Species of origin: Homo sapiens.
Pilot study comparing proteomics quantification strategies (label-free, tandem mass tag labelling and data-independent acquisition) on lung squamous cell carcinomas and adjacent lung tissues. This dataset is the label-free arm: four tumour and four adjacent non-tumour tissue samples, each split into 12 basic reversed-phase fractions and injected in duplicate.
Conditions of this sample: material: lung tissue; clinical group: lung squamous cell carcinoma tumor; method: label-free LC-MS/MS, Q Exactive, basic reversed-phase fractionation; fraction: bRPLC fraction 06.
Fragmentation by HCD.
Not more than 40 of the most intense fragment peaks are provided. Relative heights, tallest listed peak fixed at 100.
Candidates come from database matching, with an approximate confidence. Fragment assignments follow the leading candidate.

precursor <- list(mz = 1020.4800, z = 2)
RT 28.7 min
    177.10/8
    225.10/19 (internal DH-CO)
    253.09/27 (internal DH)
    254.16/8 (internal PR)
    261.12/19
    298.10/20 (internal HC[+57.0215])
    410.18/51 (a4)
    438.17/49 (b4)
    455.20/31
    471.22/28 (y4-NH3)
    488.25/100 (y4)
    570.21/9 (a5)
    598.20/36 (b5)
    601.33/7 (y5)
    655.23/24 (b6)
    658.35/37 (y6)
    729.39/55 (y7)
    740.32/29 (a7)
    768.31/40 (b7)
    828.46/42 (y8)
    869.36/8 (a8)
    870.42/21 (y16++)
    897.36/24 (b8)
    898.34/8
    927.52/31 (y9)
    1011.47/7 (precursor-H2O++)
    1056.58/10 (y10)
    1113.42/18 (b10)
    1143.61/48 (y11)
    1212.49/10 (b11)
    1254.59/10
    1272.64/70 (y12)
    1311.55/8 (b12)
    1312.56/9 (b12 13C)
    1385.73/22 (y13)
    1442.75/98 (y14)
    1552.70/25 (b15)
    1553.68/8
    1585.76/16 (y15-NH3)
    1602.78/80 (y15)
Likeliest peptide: GQDHC[+57.0215]GIESEVVAGIPRTD
Conf.: 99%
Also possible: -
Modified residues: carbamidomethylation on C5
Theoretical neutral mass: 2038.9378 Da
Mass error: +3.7 ppm
Explained intensity: 93%
Bond coverage: 13 of 18
Protein: Cathepsin B (CTSB, P07858)
Position in protein: 315-333
Measured neutral mass: 2038.945 Da